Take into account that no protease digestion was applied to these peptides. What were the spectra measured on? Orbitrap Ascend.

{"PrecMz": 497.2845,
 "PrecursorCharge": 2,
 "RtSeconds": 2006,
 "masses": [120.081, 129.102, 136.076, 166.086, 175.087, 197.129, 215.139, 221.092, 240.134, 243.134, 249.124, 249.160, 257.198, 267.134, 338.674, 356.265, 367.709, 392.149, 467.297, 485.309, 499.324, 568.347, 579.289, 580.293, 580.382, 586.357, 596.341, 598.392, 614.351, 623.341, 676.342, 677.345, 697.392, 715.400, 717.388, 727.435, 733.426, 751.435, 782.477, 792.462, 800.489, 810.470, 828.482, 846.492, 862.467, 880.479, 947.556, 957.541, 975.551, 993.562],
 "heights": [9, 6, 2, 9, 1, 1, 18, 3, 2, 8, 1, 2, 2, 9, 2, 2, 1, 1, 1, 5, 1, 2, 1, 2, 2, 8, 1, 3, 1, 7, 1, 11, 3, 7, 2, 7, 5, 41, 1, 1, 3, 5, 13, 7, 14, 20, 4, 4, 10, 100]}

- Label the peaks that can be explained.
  {"y1 +F": 166.086, "y2 +T": 267.134, "y5 +KVE": 623.341, "y6 +K": 751.435, "y7 +E": 880.479, "b2 +LE": 243.134, "b4 +KK": 499.324, "b5 +V": 598.392, "b6 +E": 727.435, "b7 +T": 828.482, "y2-H2O": 249.124, "y6-H2O": 733.426, "y6-NH3++": 367.709, "y7-H2O": 862.467, "b5-H2O": 580.382, "b7-H2O": 810.470, "a2": 215.139, "a7": 800.489, "precursor": 993.562, "internal KK": 257.198, "internal KKV": 356.265, "internal EKKV": 485.309, "Imm-F": 120.081}

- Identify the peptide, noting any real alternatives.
  LEKKVETF [99%]